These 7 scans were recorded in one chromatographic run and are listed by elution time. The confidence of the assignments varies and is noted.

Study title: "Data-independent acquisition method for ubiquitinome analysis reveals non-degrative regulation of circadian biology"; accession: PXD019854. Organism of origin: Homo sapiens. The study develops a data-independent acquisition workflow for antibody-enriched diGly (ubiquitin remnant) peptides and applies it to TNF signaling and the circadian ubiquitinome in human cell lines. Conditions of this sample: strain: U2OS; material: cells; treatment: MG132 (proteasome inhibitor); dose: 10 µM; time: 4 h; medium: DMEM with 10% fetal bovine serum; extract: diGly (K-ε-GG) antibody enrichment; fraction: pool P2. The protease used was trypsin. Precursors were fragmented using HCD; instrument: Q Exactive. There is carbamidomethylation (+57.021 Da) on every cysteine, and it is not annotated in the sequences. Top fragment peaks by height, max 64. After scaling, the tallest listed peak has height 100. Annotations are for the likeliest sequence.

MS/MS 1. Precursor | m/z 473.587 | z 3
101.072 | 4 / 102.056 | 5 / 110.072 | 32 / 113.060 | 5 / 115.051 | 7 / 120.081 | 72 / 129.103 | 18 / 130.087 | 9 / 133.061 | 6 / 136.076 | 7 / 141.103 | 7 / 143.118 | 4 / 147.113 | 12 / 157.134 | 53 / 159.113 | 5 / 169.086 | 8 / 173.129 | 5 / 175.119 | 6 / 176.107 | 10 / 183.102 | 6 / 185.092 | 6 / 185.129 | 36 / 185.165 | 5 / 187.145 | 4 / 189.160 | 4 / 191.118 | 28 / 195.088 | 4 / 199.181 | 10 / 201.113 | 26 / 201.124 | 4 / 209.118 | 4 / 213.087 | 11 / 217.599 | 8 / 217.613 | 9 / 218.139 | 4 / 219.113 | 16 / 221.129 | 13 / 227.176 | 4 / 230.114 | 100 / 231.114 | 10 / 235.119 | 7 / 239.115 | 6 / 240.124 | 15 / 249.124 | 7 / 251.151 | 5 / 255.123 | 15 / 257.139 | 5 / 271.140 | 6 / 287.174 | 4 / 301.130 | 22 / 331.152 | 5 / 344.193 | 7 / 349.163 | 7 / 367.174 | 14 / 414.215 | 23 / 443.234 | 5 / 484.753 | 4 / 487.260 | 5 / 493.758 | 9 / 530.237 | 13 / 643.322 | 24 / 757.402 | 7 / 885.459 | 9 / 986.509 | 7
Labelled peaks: y1 +N (133.061), y2 +P (230.114), y3 +H (367.174), y4 +Y (530.237), y5 +I (643.322), y6 +K[+114.0429] (885.459), y6++ (443.234), y7 +T (986.509), y7++ (493.758), b2 +IA (185.129), y1-H2O (115.051), y2-NH3 (213.087), y3-H2O (349.163), y7-H2O++ (484.753), a2 (157.134), internal AF-CO (191.118), internal AF (219.113), internal FT-CO (221.129), internal FT-H2O (231.114), internal HP (235.119), internal FT (249.124), internal YH (301.130), internal TK[+114.0429] (344.193), internal IYH (414.215), H immonium (110.072), F immonium (120.081), Y immonium (136.076)
Candidate sequences:
#1 IAFTTK[+114.0429]IYHPN (99%)
Modified residues: a diglycine remnant of ubiquitin on K6 | Formula: C66H99N17O18 | Calculated mass: 1417.7354 Da

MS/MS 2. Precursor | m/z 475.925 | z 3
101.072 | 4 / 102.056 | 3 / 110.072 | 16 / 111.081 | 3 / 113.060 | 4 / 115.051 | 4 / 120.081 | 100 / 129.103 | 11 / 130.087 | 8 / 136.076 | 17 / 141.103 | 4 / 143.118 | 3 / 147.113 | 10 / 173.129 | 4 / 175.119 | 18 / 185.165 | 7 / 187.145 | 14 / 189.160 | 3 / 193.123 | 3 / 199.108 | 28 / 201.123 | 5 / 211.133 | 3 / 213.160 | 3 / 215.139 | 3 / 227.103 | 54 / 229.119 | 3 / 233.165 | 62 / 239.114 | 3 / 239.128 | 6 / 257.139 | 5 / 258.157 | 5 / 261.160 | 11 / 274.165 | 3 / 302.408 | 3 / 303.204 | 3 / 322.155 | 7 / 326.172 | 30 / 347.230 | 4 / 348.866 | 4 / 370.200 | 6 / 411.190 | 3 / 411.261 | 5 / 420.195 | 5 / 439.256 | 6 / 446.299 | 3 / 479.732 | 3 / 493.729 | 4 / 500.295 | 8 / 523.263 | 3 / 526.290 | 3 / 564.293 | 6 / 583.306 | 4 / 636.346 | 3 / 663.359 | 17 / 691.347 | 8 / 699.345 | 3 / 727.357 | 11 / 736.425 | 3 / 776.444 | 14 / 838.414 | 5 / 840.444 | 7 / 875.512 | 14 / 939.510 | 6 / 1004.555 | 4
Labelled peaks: y1 +R (175.119), y2 +M[+15.9949] (322.155), y3 +K[+114.0429] (564.293), y4 +Y (727.357), y5 +I (840.444), y6 +V (939.510), y8++ +PE (583.306), b2 +FL (261.160), y2-CH4SO (258.157), y3-CH4SO (500.295), y4-CH4SO (663.359), y5-CH4SO (776.444), y6-CH4SO (875.512), y7-CH4SO (1004.555), a2 (233.165), internal PEV (326.172), internal LPEV (439.256), E immonium (102.056), F immonium (120.081), Y immonium (136.076)
Candidate sequences:
#1 FLPEVIYK[+114.0429]M[+15.9949]R (90%)
Modified residues: a diglycine remnant of ubiquitin on K8 and oxidation on M9 | Formula: C66H104N16O17S | Calculated mass: 1424.7486 Da

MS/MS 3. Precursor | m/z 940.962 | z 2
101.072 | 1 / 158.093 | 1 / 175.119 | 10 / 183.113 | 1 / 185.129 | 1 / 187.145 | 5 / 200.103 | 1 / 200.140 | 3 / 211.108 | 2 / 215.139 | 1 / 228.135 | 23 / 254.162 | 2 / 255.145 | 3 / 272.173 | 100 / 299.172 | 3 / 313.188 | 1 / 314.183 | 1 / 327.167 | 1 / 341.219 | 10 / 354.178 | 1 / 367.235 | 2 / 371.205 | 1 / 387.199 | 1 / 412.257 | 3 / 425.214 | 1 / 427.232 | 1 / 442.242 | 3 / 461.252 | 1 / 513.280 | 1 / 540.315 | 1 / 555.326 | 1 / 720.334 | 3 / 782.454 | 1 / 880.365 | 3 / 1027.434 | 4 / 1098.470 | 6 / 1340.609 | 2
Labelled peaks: y1 +R (175.119), y2 +P (272.173), y3 +D (387.199), y6 +GFE (720.334), y7 +C (880.365), y8 +F (1027.434), y9 +A (1098.470), y10 +K[+114.0429] (1340.609), b2 +IN (228.135), b3 +L (341.219), b4 +A (412.257), b5 +Q (540.315), b6 +K[+114.0429] (782.454), y1-NH3 (158.093), y2-H2O (254.162), y2-NH3 (255.145), b2-NH3 (211.108), a2 (200.140), internal LA (185.129), internal AQ (200.103), internal NLA (299.172), internal LAQ (313.188), internal K[+114.0429]A (314.183), internal QK[+114.0429] (371.205), internal NLAQ (427.232), internal AQK[+114.0429] (442.242), internal K[+114.0429]AF (461.252), internal AQK[+114.0429]A (513.280), internal LAQK[+114.0429] (555.326), Q immonium (101.072)
Candidate sequences:
#1 INLAQK[+114.0429]AFCGFEDPR selected as M+1 (99%)
Modified residues: a diglycine remnant of ubiquitin on K6 | Formula: C82H126N24O25S | Calculated mass: 1878.9047 Da

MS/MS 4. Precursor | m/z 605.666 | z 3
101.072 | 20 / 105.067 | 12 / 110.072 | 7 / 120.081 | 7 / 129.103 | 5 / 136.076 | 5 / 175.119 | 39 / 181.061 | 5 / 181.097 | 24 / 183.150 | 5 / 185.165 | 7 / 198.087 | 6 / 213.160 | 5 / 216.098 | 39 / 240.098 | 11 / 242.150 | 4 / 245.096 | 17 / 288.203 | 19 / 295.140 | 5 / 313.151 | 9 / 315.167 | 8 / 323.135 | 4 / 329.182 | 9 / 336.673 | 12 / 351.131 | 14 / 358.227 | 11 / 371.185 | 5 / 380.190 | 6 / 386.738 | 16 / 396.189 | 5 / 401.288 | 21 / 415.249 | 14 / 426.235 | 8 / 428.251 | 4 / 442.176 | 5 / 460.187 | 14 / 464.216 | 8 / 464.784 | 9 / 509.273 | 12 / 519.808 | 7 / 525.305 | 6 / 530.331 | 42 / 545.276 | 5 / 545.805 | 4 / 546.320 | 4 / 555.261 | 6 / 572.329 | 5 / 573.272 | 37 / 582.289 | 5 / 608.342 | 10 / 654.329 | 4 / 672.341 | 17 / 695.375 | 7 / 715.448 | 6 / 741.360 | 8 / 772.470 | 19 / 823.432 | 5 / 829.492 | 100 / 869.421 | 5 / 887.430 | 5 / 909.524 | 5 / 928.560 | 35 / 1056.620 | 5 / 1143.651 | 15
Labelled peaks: y1 +R (175.119), y2 +L (288.203), y3 +L (401.288), y4 +E (530.331), y5 +K[+114.0429] (772.470), y5++ (386.738), y6 +G (829.492), y6++ (415.249), y7 +V (928.560), y7++ (464.784), y8 +Q (1056.620), y9 +S (1143.651), y9++ (572.329), b2 +M[+15.9949]P (245.096), b4 +SQ (460.187), b5 +L (573.272), b6 +V (672.341), b8 +SQ (887.430), y8-H2O++ (519.808), b2-CH4SO (181.097), b4-CH4SO (396.189), b4-H2O (442.176), b5-CH4SO (509.273), b5-H2O (555.261), b6-CH4SO (608.342), b6-H2O (654.329), b7-CH4SO (695.375), b7-H2O (741.360), b8-CH4SO (823.432), b8-H2O (869.421), a5 (545.276), internal LV-CO (185.165), internal SQ-H2O (198.087), internal LV (213.160), internal SQ (216.098), internal QL (242.150), internal PSQ-H2O (295.140), internal PSQ (313.151), internal VSQ (315.167), internal SQL (329.182), internal PSQL (426.235), internal SQLV (428.251), internal PSQLV (525.305), Q immonium (101.072)
Candidate sequences:
#1 M[+15.9949]PSQLVSQVGK[+114.0429]ELLR (99%)
Modified residues: oxidation on M1 and a diglycine remnant of ubiquitin on K11 | Formula: C77H135N23O25S | Calculated mass: 1813.9720 Da

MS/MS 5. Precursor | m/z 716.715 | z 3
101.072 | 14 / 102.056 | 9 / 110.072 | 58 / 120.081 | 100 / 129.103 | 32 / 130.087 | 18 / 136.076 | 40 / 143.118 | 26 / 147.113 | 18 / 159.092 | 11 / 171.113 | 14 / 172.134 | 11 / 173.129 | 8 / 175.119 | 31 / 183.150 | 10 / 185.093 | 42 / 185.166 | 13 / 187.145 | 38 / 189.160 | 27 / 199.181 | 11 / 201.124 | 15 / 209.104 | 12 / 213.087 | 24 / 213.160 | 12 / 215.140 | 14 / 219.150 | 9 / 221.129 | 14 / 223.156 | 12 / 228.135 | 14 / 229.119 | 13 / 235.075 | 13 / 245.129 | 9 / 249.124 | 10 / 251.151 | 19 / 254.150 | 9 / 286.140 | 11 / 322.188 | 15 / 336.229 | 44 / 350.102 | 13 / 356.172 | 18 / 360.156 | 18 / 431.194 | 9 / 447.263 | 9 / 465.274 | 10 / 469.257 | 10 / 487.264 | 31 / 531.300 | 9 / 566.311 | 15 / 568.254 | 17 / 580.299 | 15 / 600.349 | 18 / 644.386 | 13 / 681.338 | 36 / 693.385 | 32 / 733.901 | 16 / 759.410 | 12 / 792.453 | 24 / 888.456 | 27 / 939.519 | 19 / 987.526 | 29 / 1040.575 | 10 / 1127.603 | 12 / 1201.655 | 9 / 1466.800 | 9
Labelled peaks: y1 +R (175.119), y3 +NK[+114.0429] (531.300), y4 +I (644.386), y5 +D (759.410), y6 +E (888.456), y7 +V (987.526), y9 +TI (1201.655), b2 +M[+15.9949]S (235.075), b3 +D (350.102), E immonium (102.056)
Candidate sequences:
#1 M[+15.9949]SDILAEGITIVEDINK[+114.0429]R selected as M+1 (90%)
Modified residues: oxidation on M1 and a diglycine remnant of ubiquitin on K17 | Formula: C90H155N25O33S | Calculated mass: 2146.0940 Da

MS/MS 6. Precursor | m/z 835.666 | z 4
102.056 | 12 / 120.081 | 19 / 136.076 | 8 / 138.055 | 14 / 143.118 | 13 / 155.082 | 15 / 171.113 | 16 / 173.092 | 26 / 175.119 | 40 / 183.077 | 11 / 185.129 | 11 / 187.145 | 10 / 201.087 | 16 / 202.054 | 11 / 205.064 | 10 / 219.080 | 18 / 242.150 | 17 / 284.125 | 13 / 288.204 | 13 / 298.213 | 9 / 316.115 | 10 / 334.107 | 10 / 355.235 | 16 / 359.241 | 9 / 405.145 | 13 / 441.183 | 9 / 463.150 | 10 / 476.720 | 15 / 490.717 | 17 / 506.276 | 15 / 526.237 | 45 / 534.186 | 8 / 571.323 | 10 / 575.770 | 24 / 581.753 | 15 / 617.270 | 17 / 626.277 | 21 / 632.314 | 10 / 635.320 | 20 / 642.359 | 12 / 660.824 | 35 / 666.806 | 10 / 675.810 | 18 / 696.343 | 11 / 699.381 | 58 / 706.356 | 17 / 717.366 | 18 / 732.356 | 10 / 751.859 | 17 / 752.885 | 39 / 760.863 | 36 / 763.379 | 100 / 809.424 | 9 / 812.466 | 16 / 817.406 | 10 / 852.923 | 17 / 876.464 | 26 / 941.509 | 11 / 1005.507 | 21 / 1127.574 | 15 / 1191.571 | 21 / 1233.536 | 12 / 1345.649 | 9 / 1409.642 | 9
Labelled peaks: y1 +R (175.119), y2 +L (288.204), y3 +A (359.241), y10++ (575.770), y13 +AMG (1409.642), b2 +EA (201.087), b13++ (626.277), b14++ +V (675.810), b15++ +L (732.356), b16++ +G (760.863), b17++ +I (817.406), b18++ +A (852.923), b2-H2O (183.077), b12-H2O++ (581.753), b13-H2O (1233.536), b13-H2O++ (617.270), b14-H2O++ (666.806), b16-H2O++ (751.859), a1 (102.056), a2 (173.092), internal GIA (242.150), internal PAD (284.125), internal IAL (298.213), internal GEE (316.115), internal ADM[+15.9949] (334.107), internal LGIA (355.235)
Candidate sequences:
#1 EAPADM[+15.9949]GAHQGVAVLGIALIAMGEEIGAEM[+31.9898]ALR (20%)
#2 EAPADM[+15.9949]GAHQGVAVLGIALIAM[+31.9898]GEEIGAEMALR (15%)
#3 none of these (65%)
Localization is not certain.

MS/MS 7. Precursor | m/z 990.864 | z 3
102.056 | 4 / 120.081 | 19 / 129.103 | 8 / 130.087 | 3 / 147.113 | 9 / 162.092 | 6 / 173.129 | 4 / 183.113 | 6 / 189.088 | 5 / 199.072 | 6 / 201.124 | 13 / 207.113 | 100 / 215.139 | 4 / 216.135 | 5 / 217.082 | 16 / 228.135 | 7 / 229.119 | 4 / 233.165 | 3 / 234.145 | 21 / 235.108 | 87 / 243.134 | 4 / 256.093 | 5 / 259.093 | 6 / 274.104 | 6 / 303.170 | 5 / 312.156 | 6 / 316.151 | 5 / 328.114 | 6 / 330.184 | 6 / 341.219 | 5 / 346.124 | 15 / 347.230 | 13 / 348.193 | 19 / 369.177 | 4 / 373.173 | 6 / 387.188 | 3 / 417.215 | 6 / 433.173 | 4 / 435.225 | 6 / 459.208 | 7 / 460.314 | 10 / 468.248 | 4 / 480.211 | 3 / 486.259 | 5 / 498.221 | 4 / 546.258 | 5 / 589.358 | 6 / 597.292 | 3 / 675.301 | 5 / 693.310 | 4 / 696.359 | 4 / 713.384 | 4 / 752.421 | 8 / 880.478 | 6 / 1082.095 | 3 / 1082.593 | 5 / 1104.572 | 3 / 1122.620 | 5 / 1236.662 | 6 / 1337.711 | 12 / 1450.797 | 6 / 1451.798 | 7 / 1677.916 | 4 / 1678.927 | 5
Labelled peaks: y1 +K (147.113), y2 +S (234.145), y3 +L (347.230), y4 +L (460.314), y5 +E (589.358), y6 +Y (752.421), y7 +Q (880.478), y8 +K[+114.0429] (1122.620), y9 +N (1236.662), y10 +T (1337.711), y11 +L (1450.797), y13 +NL (1677.916), y18++ (1082.095), b2 +SF (235.108), b3 +L (348.193), b4 +S (435.225), b6 +EE (693.310), y1-H2O (129.103), y1-NH3 (130.087), y2-H2O (216.135), b3-H2O (330.184), b4-H2O (417.215), b5-H2O (546.258), b6-H2O (675.301), a2 (207.113), internal LS-CO (173.129), internal LS-H2O (183.113), internal SE-CO (189.088), internal SE-H2O (199.072), internal LS (201.124), internal LT (215.139), internal SE (217.082), internal LN (228.135), internal EV (229.119), internal EL (243.134), internal GSE-H2O (256.093), internal EE (259.093), internal GSE (274.104), internal SEV (316.151), internal SEE-H2O (328.114), internal LNL (341.219), internal SEE (346.124), internal GSEV (373.173), internal ELGS (387.188), internal LSEE (459.208), E immonium (102.056), F immonium (120.081), y18++ isotope (1082.593), y11 isotope (1451.798), y13 isotope (1678.927)
Candidate sequences:
#1 SFLSEELGSEVLNLLTNK[+114.0429]QYELLSK selected as M+2 (98%)
Modified residues: a diglycine remnant of ubiquitin on K18 | Formula: C132H214N32O45 | Calculated mass: 2967.5441 Da